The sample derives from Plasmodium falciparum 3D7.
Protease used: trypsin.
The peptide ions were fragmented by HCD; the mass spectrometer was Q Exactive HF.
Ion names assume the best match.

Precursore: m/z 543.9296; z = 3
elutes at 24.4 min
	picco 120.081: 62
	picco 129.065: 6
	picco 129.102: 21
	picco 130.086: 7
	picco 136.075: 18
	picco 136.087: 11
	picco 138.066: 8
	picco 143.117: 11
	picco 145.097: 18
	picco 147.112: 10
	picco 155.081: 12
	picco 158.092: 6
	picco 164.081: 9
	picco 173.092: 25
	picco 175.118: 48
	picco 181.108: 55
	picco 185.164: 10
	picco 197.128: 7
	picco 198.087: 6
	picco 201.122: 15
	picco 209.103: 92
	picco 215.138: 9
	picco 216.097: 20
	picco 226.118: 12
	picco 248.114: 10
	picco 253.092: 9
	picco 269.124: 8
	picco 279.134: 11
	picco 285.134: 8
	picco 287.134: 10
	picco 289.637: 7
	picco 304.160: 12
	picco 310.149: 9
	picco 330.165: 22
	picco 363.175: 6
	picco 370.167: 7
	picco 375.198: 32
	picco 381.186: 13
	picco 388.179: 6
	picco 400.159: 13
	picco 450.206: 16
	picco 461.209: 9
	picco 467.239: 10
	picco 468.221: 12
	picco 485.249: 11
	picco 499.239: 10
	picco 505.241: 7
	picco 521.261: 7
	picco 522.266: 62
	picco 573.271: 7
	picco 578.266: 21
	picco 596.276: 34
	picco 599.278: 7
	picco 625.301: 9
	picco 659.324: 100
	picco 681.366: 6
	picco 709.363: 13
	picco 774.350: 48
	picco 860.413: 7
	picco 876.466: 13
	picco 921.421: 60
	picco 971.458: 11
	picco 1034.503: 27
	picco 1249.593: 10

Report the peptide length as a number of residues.
Its length is 14 residues.

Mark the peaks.
y1 +R 175.118 | y2 +E 304.160 | y3 +A 375.198 | y4 +F 522.266 | y5 +H 659.324 | y5++ 330.165 | y6 +D 774.350 | y7 +F 921.421 | y7++ 461.209 | y8 +L 1034.503 | y10 +SQ 1249.593 | y10++ 625.301 | b2 +HA 209.103 | b3 +T 310.149 | b4 +A 381.186 | b5 +S 468.221 | b6 +Q 596.276 | b7 +L 709.363 | b9 +FD 971.458 | y1-NH3 158.092 | y2-NH3 287.134 | y4-NH3 505.241 | y9-NH3++ 573.271 | b4-H2O 363.175 | b5-H2O 450.206 | b6-H2O 578.266 | b6-H2O++ 289.637 | a2 181.108 | a7 681.366 | AT-CO internal 145.097 | AT-H2O internal 155.081 | AT internal 173.092 | SQ-H2O internal 198.087 | SQ internal 216.097 | DH internal 253.092 | HF internal 285.134 | TASQ internal 388.179 | FDH internal 400.159 | Imm-F 120.081

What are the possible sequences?
HATASQLFDHFAER (0.99)

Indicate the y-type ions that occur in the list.
y1, y2, y3, y4, y5, y6, y7, y8 and y10.

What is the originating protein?
Hexokinase (HK, Q02155), residues 146 to 159.